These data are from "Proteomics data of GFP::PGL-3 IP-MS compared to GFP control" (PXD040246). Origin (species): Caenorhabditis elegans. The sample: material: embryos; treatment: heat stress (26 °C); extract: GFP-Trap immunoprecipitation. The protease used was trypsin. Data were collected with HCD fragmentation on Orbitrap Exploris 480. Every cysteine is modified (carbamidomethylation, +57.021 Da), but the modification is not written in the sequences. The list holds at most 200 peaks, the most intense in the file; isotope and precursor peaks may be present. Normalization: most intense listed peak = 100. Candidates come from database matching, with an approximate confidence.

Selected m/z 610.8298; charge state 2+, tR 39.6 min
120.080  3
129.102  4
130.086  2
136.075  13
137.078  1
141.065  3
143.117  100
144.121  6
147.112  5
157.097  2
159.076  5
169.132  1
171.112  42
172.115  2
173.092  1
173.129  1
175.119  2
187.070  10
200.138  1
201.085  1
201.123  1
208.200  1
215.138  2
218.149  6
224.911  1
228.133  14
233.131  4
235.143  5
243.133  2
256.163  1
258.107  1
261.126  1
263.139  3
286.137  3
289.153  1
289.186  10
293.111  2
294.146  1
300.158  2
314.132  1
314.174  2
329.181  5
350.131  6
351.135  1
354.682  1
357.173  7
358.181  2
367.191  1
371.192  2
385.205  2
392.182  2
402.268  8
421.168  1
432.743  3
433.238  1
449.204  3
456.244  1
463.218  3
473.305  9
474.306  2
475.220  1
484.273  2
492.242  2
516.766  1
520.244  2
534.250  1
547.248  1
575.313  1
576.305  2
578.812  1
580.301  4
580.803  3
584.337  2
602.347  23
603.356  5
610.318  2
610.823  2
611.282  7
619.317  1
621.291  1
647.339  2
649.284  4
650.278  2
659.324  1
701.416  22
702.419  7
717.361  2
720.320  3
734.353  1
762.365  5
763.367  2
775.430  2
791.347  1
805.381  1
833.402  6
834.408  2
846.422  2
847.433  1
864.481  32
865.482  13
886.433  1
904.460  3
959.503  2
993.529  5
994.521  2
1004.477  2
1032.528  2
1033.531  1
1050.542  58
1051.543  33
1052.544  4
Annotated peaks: 147.112 y1+ +K; 218.149 y2+ +A; 289.186 y3+ +A; 402.268 y4+ +L; 473.305 y5+ +A; 602.347 y6+ +E; 701.416 y7+ +V; 864.481 y8+ +Y; 432.743 y8++; 993.529 y9+ +E; 1050.542 y10+ +G; 575.313 y11++ +V; 171.112 b2+ +AV; 228.133 b3+ +G; 357.173 b4+ +E; 129.102 y1-H2O+; 130.086 y1-NH3+; 201.123 y2-NH3+; 584.337 y6-H2O+; 1032.528 y10-H2O+; 516.766 y10-H2O++; 143.117 a2+; 200.138 a3+; 329.181 a4+; 610.823 precursor++; 157.097 int(VG); 159.076 int(GE-CO); 173.092 int(EA-CO); 187.070 int(GE); 201.085 int(EA); 235.143 int(YV-CO); 256.163 int(ALA); 263.139 int(YV); 286.137 int(VGE); 293.111 int(EY); 350.131 int(GEY); 385.205 int(EALA); 392.182 int(EYV); 449.204 int(VGEY); 463.218 int(YVEA); 136.075 imm(Y); 137.078 imm(Y) isotope; 144.121 a2+ isotope; 172.115 b2+ isotope; 351.135 int(GEY) isotope; 474.306 y5+ isotope; 603.356 y6+ isotope; 702.419 y7+ isotope; 865.482 y8+ isotope; 1033.531 y10-H2O+ isotope; 1051.543 y10+ isotope; 1052.544 y10+ 2nd isotope
ID: AVGEYVEALAAK
Reliability: 99%
Elemental formula: C55H89N13O18
Matched intensity: 81%
Bond coverage: 11 of 11
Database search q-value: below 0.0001
Species: Caenorhabditis elegans
Neutral mass: 1219.645 Da
Stretches of unproven order: none